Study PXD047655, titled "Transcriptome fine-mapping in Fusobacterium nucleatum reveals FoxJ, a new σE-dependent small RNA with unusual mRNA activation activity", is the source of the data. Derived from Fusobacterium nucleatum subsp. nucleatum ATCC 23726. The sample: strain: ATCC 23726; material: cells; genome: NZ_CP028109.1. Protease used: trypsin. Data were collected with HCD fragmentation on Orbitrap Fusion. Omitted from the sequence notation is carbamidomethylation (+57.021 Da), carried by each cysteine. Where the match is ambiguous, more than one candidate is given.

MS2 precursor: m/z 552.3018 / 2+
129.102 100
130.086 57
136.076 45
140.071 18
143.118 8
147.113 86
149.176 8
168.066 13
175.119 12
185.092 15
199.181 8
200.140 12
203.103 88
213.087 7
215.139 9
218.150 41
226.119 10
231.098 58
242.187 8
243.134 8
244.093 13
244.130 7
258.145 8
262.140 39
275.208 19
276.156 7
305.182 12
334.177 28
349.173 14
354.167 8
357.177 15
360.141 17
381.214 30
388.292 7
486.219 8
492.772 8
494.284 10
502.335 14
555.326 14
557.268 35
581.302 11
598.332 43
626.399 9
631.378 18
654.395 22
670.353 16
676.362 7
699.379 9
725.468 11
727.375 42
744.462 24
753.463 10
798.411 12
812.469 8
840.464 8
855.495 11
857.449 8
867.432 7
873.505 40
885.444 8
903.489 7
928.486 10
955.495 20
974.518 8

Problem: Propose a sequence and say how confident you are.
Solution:
1. TEELENLKK (0.99)

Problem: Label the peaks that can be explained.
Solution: [(129.102, "y1-H2O"), (130.086, "y1-NH3"), (147.113, "y1"), (203.103, "a2"), (213.087, "b2-H2O"), (231.098, "b2"), (275.208, "y2"), (357.177, "internal LEN"), (360.141, "b3"), (388.292, "y3"), (486.219, "internal ELEN"), (492.772, "y8-H2O++"), (502.335, "y4"), (631.378, "y5"), (744.462, "y6"), (855.495, "y7-H2O"), (873.505, "y7")]
Apparently also in the isolation window: DGRIDIQSAK (2+), giving y2 218.150, y3 305.182, b5 557.268, b6 670.353, b7 798.411, b8 885.444